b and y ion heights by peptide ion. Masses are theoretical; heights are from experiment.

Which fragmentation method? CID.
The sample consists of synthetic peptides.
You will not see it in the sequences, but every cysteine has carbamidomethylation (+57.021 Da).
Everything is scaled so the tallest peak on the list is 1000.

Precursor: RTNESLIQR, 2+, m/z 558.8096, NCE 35
175.119=465 y1+
251.124=48 b4++
258.156=32 b2+
265.176=4 y4++
303.178=108 y2+
351.182=14 b6++
372.199=89 b3+
373.214=31 y6++
407.725=19 b7++
416.262=115 y3+
430.235=10 y7++
471.754=27 b8++
480.759=26 y8++
501.242=630 b4+
529.346=338 y4+
588.274=160 b5+
616.378=1000 y5+
701.358=798 b6+
745.420=134 y6+
814.442=977 b7+
859.463=283 y7+
942.500=904 b8+
960.511=631 y8+

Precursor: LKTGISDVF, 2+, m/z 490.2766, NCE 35
166.086=374 y1+
242.186=267 b2+
257.173=1 b5++
265.155=119 y2+
343.234=35 b3+
358.203=28 b7++
380.182=15 y3+
400.255=45 b4+
407.737=118 b8++
433.735=4 y8++
467.214=294 y4+
513.340=307 b5+
580.298=17 y5+
600.372=81 b6+
637.319=13 y6+
715.398=219 b7+
738.367=544 y7+
814.467=1000 b8+
866.462=44 y8+

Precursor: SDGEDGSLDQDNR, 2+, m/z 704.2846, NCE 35
203.066=25 b2+
260.088=76 b3+
289.162=252 y2+
380.683=13 y6++
389.130=144 b4+
404.189=315 y3+
424.199=89 y7++
452.710=38 y8++
504.157=408 b5+
510.223=128 y9++
532.247=357 y4+
561.179=90 b6+
603.255=507 y11++
647.274=1000 y5+
648.211=392 b7+
760.358=594 y6+
761.295=422 b8+
847.390=278 y7+
876.322=246 b9+
904.412=797 y8+
1004.380=94 b10+
1019.439=591 y9+
1119.407=263 b11+
1148.481=28 y10+
1205.503=41 y11+
1233.450=126 b12+

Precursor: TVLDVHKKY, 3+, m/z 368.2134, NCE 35
182.081=7 y1+
201.123=109 b2+
219.639=1 y3++
288.169=1 y4++
310.176=2 y2+
314.207=3 b3+
333.184=1 b6++
337.703=115 y5++
395.216=12 y6++
397.232=1 b7++
429.234=21 b4+
438.271=3 y3+
451.758=1000 y7++
461.279=12 b8++
501.293=51 y8++
575.330=1 y4+
665.362=1 b6+
674.398=1 y5+
789.425=1 y6+
793.457=1 b7+

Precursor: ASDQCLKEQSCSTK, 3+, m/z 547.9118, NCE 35
159.076=10 b2+
248.115=7 y4++
248.160=7 y2+
274.103=14 b3+
291.631=17 y5++
335.193=12 y3+
355.661=8 y6++
402.162=47 b4+
402.189=47 b7++
420.182=10 y7++
466.711=46 b8++
484.229=166 y8++
495.223=161 y4+
530.740=87 b9++
540.771=79 y9++
562.193=11 b5+
574.256=9 b10++
582.255=123 y5+
620.787=233 y10++
654.271=4 b11++
675.277=72 b6+
684.816=210 y11++
697.787=7 b12++
710.314=53 y6+
742.329=1000 y12++
748.311=10 b13++
785.845=326 y13++
803.372=15 b7+
839.356=54 y7+
932.414=17 b8+
967.451=2 y8+
1060.473=5 b9+

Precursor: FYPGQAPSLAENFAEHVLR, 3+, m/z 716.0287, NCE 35
288.203=4 y2+
311.139=64 b2+
327.190=3 y5++
362.709=1 y6++
387.271=4 y3+
408.192=4 b3+
436.243=5 y7++
465.213=4 b4+
493.264=6 y8++
524.330=6 y4+
557.786=6 y9++
593.272=15 b5+
593.304=15 y10++
649.846=10 y11++
653.373=7 y5+
664.309=17 b6+
693.362=12 y12++
724.410=6 y6+
741.889=68 y13++
777.407=62 y14++
841.436=29 y15++
848.394=15 b8+
869.947=54 y16++
871.478=17 y7+
880.407=2 b16++
918.474=1000 y17++
929.942=5 b17++
961.478=4 b9+
985.521=3 y8+
986.484=4 b18++
1000.005=6 y18++
1032.515=1 b10+
1114.564=2 y9+
1161.557=2 b11+
1185.601=2 y10+
1275.600=1 b12+
1482.770=1 y13+

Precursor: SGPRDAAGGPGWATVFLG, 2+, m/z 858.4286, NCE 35
336.192=56 y3+
385.183=8 b9++
398.215=18 b4+
433.709=6 b10++
435.260=18 y4+
462.220=3 b11++
513.242=42 b5+
536.308=43 y5+
555.260=27 b12++
584.279=49 b6+
590.778=34 b13++
607.345=43 y6+
641.302=58 b14++
655.316=152 b7+
690.836=242 b15++
712.337=92 b8+
737.875=20 y15++
764.371=621 b16++
769.359=163 b9+
786.402=62 y16++
793.424=53 y7+
814.913=40 y17++
820.913=1000 b17++
866.411=13 b10+
923.433=40 b11+
947.499=94 y9+
1004.520=54 y10+
1061.542=88 y11+
1109.512=229 b12+
1132.579=34 y12+
1180.549=160 b13+
1203.616=17 y13+
1281.597=96 b14+
1318.643=11 y14+
1380.666=259 b15+
1474.744=4 y15+
1527.734=11 b16+
1628.818=1 y17+

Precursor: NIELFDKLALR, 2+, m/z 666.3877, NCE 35
228.134=227 b2+
288.203=63 y2+
300.713=13 y5++
357.177=391 b3+
358.227=74 y6++
359.240=198 y3+
431.761=52 y7++
470.261=179 b4+
472.324=298 y4+
487.271=40 b8++
488.303=249 y8++
522.790=2 b9++
552.824=881 y9++
579.332=9 b10++
600.419=923 y5+
609.366=282 y10++
617.329=64 b5+
715.446=502 y6+
732.356=189 b6+
860.451=26 b7+
862.515=1000 y7+
973.535=105 b8+
975.599=735 y8+
1044.572=69 b9+
1104.641=795 y9+
1157.656=89 b10+
1217.725=6 y10+

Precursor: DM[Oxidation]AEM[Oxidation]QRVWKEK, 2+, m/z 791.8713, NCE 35
263.070=26 b2+
276.155=64 y2+
334.107=12 b3+
404.250=78 y3+
423.253=6 y6++
463.149=31 b4+
487.283=3 y7++
497.210=8 b8++
560.800=55 y8++
590.250=225 b9++
590.330=225 y4+
610.185=30 b5+
625.322=20 y9++
660.840=151 y10++
689.398=79 y5+
718.818=858 b11++
734.358=1000 y11++
738.243=164 b6+
845.499=25 y6+
894.344=43 b7+
973.558=11 y7+
993.413=140 b8+
1120.593=67 y8+
1179.492=246 b9+
1249.636=16 y9+
1307.587=239 b10+
1436.630=31 b11+